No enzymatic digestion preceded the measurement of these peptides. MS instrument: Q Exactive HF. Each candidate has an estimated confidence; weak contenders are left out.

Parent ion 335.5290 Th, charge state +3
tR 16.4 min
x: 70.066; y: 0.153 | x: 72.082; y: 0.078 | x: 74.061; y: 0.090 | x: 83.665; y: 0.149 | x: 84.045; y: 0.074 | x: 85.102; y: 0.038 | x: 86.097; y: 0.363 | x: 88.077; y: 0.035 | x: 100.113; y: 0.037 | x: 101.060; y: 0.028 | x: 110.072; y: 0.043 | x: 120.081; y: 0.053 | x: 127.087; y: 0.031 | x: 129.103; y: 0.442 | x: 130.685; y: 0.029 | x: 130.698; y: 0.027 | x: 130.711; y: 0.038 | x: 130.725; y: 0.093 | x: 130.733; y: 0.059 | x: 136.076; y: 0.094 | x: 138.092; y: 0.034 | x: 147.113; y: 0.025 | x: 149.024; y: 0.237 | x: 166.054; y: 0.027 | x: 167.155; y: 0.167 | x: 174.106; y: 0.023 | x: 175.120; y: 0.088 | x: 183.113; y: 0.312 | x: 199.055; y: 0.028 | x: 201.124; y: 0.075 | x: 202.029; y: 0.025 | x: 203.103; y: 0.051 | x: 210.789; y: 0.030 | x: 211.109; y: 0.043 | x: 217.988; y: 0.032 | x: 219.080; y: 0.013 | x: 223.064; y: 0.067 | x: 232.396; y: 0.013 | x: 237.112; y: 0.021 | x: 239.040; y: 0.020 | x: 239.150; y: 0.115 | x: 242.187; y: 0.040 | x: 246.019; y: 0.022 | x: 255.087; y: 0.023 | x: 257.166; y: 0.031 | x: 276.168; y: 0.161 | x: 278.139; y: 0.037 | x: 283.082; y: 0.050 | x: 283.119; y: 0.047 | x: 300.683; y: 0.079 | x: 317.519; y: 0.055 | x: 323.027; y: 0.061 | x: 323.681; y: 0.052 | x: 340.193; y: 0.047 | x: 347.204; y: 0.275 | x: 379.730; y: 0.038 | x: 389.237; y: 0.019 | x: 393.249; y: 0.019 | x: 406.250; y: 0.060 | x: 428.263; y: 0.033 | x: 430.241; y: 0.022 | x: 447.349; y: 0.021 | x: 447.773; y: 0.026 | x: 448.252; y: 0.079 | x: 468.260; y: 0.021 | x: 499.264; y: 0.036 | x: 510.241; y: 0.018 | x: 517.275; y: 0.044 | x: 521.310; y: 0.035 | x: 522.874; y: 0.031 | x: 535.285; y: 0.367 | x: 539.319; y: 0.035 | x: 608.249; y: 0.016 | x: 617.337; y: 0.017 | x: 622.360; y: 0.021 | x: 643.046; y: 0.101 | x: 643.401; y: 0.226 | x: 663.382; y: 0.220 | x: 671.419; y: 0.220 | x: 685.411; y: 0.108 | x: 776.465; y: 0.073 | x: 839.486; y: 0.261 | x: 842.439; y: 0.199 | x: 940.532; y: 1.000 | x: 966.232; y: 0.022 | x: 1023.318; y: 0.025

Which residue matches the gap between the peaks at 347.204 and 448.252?
That is a gap of 101.048, so it matches threonine (T) (residue mass 101.048).

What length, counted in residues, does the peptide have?
Peptide length = 9 residues.

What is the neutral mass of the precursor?
1003.565 Da, obtained as 3 × (m/z − 1.00728).

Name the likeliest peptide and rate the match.
* EVIKSTATR, 99%

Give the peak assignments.
mz,ion
535.29,y5
86.10,immonium L/I
347.20,y3
663.38,y6
276.17,y2
74.06,immonium T
175.12,y1
448.25,y4
72.08,immonium V
201.12,a2
84.05,immonium E-H2O
776.47,y7
323.68,y6-NH3++
517.28,y5-H2O
211.11,b2-H2O
379.73,y7-H2O++
539.32,b5-H2O
174.11,y3++
430.24,y4-H2O

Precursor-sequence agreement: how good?
Against the calculated m/z of 335.5293, the error is -1.0 ppm.

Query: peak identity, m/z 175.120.
Peak m/z 175.120 -> y1: the last residue (R), charge 1+.

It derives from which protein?
Thyroid receptor-interacting protein 11 (TRIP11, Q15643), residues 453 to 461.

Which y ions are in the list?
y1, y2, y3, y4, y5, y6 and y7.